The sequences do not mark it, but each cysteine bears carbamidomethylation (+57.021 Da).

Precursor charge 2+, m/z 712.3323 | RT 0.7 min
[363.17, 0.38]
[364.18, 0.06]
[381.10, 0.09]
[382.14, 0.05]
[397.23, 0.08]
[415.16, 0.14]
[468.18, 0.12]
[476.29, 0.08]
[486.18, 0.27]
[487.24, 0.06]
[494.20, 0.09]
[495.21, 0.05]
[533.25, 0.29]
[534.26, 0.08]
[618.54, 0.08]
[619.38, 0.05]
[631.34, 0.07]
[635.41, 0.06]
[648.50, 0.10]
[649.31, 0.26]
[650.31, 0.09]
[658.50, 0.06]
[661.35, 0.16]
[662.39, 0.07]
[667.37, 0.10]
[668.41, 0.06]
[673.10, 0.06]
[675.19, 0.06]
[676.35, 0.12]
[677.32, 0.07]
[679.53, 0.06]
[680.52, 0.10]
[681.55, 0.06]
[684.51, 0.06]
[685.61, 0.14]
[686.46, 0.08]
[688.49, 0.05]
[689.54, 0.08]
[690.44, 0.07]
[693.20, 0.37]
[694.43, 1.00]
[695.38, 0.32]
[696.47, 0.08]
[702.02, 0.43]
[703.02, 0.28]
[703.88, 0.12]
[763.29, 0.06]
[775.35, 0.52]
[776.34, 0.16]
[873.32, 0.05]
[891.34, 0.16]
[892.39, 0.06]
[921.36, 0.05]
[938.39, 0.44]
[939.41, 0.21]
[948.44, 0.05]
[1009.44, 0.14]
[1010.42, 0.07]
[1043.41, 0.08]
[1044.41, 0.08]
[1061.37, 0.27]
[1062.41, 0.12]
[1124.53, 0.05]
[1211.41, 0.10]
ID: (+42.01)-IGSDAYNQGLSEK
Probability correct: 85%
Not ruled out: anything else, 15%
Modifications: acetylation on the N-terminus
Formula: C60H94N16O24
Intensity explained: 52%
Backbone bonds with an ion: 9 of 12
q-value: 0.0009
Measured neutral mass: 1422.650 Da
Peak identities: 363.17 y3; 476.29 y4; 533.25 y5; 661.35 y6; 775.35 y7; 938.39 y8; 1009.44 y9; 1124.53 y10; 1211.41 y11; 415.16 b4; 486.18 b5; 649.31 b6; 763.29 b7; 891.34 b8; 948.44 b9; 1061.37 b10; 921.36 y8-17; 397.23 b4-18; 468.18 b5-18; 631.34 b6-18; 873.32 b8-18; 1043.41 b10-18; 364.18 y3 M+1; 487.24 b5 M+1; 534.26 y5 M+1; 650.31 b6 M+1; 662.39 y6 M+1; 776.34 y7 M+1; 892.39 b8 M+1; 939.41 y8 M+1; 1010.42 y9 M+1; 1062.41 b10 M+1

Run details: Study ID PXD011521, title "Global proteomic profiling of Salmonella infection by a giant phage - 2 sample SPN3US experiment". The sample was digested using trypsin. The instrument in this experiment was LTQ Orbitrap Velos. Fragment m/z values are accurate only to about 0.5.